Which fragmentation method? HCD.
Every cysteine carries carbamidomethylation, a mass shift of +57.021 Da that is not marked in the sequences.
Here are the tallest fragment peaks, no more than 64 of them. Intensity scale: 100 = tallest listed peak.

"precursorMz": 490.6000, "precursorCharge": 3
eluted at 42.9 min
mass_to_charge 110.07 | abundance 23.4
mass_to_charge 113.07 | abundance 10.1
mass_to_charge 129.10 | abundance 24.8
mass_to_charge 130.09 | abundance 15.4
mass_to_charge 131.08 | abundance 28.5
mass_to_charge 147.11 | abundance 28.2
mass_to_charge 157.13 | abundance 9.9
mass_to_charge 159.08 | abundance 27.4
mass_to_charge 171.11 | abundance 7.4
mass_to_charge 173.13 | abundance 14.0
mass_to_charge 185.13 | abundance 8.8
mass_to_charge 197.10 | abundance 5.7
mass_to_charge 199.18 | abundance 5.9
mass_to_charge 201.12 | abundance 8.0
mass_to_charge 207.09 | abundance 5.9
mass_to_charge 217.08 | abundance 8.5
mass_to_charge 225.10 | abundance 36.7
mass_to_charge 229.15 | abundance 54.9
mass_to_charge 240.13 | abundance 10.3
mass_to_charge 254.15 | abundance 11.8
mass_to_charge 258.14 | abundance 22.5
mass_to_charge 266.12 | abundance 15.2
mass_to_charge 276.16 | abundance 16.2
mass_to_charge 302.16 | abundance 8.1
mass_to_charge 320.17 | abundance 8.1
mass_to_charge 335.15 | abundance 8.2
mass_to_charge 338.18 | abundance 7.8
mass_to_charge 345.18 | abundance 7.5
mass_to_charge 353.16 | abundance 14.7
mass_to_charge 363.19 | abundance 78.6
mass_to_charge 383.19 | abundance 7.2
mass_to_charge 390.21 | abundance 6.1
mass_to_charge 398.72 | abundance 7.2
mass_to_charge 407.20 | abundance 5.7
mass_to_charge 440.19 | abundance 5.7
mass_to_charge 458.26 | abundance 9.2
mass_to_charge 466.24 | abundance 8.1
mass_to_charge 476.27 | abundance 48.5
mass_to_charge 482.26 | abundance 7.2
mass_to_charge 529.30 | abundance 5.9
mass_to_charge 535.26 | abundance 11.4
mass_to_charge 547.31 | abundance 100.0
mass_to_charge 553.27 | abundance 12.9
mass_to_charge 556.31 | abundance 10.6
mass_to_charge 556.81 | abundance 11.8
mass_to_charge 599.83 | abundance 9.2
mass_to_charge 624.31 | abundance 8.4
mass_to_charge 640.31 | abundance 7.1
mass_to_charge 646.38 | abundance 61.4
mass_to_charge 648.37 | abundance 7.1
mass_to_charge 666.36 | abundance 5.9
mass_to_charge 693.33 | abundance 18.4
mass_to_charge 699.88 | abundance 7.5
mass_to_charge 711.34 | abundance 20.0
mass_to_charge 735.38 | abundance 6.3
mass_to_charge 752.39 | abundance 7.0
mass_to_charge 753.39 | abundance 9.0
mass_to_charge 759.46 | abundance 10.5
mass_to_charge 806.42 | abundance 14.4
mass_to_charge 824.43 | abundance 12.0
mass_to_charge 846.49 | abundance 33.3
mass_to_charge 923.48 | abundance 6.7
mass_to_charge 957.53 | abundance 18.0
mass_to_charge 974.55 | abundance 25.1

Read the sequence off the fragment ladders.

Since the precursor at m/z 490.6000 has charge 3+, its neutral mass is 1468.778 Da.

y ions: C-terminus first, starting mass water plus a proton (19.018):
y1 147.11: +128.09 = K
y2 276.16: +129.05 = E
y3 363.19: +87.03 = S
y4 476.27: +113.08 = L/I
y5 547.31: +71.04 = A
y6 646.38: +99.07 = V
y7 759.46: +113.08 = L/I
y8 846.49: +87.03 = S
y9 974.55: +128.06 = Q
From the final y ion to the full peptide (MH+): 495.24 = an unread stretch

b ions: N-terminus first, starting mass one proton (1.007):
b2 159.08: +158.07 = a gap that fits A + S, or G + T (order open)
b(n) 624.31: +465.23 = an unread stretch
b(n) 711.34: +87.03 = S
b(n) 824.43: +113.09 = L/I

Joining the ladders at b 159.08 and y 974.55: 337.16 = an unread stretch

Result: (158.07 Da)(337.16 Da)QSLVALSEK, incomplete where a mass is shown. Read L as L or I.

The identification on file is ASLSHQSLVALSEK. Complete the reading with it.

- AS: calculated 158.069, observed 158.07
- LSH: calculated 337.175, observed 337.16
Its calculated mass is 1468.789 Da, and the precursor gives 1468.778.

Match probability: 90%
Peak identities: 110.07 -> immonium H | 129.10 -> y1-H2O+ | 130.09 -> y1-NH3+ | 131.08 -> a2+ | 147.11 -> y1+ | 157.13 -> AL-CO internal | 159.08 -> b2+ | 171.11 -> VA internal | 173.13 -> SL-CO internal | 185.13 -> AL internal | 197.10 -> SH-CO internal | 201.12 -> SL internal | 207.09 -> SH-H2O internal | 217.08 -> SE internal | 225.10 -> SH internal | 254.15 -> b3-H2O+ | 258.14 -> y2-H2O+ | 266.12 -> HQ internal | 276.16 -> y2+ | 320.17 -> LSH-H2O internal | 335.15 -> SHQ-H2O internal | 338.18 -> LSH internal | 345.18 -> y3-H2O+ | 353.16 -> SHQ internal | 363.19 -> y3+ | 440.19 -> SHQS internal | 458.26 -> y4-H2O+ | 466.24 -> LSHQ internal | 476.27 -> y4+ | 529.30 -> y5-H2O+ | 547.31 -> y5+ | 556.31 -> y10++ | 556.81 -> y10++ M+1 | 599.83 -> y11++ | 624.31 -> b6+ | 646.38 -> y6+ | 693.33 -> b7-H2O+ | 699.88 -> y13++ | 711.34 -> b7+ | 759.46 -> y7+ | 806.42 -> b8-H2O+ | 824.43 -> b8+ | 846.49 -> y8+ | 957.53 -> y9-NH3+ | 974.55 -> y9+